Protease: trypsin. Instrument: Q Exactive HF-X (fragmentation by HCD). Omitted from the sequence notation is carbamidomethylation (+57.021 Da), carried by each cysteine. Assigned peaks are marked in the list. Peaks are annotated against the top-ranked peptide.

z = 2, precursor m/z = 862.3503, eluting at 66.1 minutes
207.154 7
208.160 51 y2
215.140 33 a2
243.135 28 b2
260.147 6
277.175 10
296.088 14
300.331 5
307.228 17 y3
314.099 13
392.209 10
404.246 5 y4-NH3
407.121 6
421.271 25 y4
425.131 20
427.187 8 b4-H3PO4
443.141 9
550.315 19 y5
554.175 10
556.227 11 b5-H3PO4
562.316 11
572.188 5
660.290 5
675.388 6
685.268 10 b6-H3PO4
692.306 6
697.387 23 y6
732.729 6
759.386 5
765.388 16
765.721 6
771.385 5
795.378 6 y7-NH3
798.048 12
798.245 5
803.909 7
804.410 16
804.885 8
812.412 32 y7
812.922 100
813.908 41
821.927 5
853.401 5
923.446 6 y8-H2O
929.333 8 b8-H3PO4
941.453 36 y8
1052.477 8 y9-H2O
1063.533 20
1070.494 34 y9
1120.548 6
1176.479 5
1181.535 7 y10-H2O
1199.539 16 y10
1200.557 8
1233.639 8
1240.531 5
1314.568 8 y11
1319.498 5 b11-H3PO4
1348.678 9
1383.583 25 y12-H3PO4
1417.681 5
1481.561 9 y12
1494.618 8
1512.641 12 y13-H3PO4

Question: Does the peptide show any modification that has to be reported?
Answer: Modified: yes (phosphorylation on S3 and a SILAC label on K14).

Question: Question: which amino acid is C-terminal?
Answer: Lysine, symbol K.

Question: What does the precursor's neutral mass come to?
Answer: M = (m/z − 1.00728) × 2 = 1722.686 Da.

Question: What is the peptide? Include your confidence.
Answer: IES[Phospho]DEEEDFENVGK[Label:2H(4)], near certain